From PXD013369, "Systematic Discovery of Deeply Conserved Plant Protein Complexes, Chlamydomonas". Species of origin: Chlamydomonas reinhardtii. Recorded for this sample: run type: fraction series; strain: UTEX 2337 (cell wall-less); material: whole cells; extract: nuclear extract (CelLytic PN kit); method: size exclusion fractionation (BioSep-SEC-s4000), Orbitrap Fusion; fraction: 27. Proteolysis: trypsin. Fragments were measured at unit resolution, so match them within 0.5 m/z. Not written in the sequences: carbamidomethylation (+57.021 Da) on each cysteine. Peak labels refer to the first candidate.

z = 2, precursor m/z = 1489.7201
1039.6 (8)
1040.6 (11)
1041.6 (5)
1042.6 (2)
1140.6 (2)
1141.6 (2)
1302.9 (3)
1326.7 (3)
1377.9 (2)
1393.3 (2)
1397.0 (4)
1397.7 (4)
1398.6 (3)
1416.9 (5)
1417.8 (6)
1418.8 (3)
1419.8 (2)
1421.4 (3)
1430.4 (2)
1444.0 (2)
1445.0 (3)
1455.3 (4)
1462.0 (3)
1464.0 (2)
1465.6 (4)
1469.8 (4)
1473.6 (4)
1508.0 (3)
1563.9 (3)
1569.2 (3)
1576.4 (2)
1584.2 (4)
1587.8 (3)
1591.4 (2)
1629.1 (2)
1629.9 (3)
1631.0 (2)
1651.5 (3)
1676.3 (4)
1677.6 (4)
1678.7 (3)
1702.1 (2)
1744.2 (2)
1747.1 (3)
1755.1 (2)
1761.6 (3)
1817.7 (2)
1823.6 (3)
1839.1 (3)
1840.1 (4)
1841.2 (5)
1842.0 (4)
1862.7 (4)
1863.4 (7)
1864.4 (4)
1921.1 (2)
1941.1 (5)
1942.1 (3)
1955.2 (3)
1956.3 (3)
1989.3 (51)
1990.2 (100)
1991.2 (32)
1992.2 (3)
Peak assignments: y9 at 1039.6; y12 at 1416.9; y16 at 1839.1; b9 at 1140.6; b15 at 1841.2; b9 M+1 at 1141.6; b15 M+1 at 1842.0
Top hit: ELQCAFEFDPILVDYVPFITSMTSR
Posterior probability: 0.90
Molecular formula: C136H204N30O41S2; Monoisotopic mass: 2977.4242 Da; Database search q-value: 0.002; Protein: Uncharacterized protein (CHLRE_12g551350v5, A0A2K3D657); Order taken from the database: E1-D9, P10-V13, D14-Y15, P17-R25